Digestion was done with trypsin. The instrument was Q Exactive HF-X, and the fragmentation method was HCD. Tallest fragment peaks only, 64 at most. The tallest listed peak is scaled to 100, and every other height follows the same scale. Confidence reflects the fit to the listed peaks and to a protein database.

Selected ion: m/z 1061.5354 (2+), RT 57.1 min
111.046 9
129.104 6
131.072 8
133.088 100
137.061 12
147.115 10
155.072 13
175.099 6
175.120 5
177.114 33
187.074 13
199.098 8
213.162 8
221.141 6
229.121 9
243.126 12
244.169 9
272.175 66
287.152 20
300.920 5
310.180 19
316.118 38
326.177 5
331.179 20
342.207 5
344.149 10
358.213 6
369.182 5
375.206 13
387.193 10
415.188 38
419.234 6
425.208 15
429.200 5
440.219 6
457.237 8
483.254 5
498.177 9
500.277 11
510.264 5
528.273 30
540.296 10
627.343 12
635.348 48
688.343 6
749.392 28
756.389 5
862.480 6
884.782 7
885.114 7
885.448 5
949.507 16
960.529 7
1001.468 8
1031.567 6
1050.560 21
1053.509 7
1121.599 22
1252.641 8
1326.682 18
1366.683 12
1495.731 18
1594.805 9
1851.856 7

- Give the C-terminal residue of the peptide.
  Lysine, symbol K.

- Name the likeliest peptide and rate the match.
  ADEVLVENMATSINPIDYK
How sure: 0.99
Other candidates: -

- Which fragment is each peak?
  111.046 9 ?
129.104 6 y1-H2O
131.072 8 ?
133.088 100 ?
137.061 12 ?
147.115 10 y1
155.072 13 ?
175.099 6 ?
175.120 5 ?
177.114 33 ?
187.074 13 b2
199.098 8 ?
213.162 8 internal VL
221.141 6 ?
229.121 9 internal EV
243.126 12 ?
244.169 9 ?
272.175 66 ?
287.152 20 ?
300.920 5 ?
310.180 19 y2
316.118 38 b3
326.177 5 internal PID
331.179 20 ?
342.207 5 internal EVL
344.149 10 internal DEV
358.213 6 ?
369.182 5 ?
375.206 13 ?
387.193 10 a4
415.188 38 b4
419.234 6 ?
425.208 15 y3
429.200 5 ?
440.219 6 internal NPID
457.237 8 internal DEVL
483.254 5 ?
498.177 9 ?
500.277 11 a5
510.264 5 b5-H2O
528.273 30 b5
540.296 10 ?
627.343 12 b6
635.348 48 y5
688.343 6 ?
749.392 28 y6
756.389 5 b7
862.480 6 y7
884.782 7 ?
885.114 7 ?
885.448 5 ?
949.507 16 y8
960.529 7 ?
1001.468 8 b9
1031.567 6 ?
1050.560 21 y9
1053.509 7 ?
1121.599 22 y10
1252.641 8 y11
1326.682 18 ?
1366.683 12 y12
1495.731 18 y13
1594.805 9 y14
1851.856 7 ?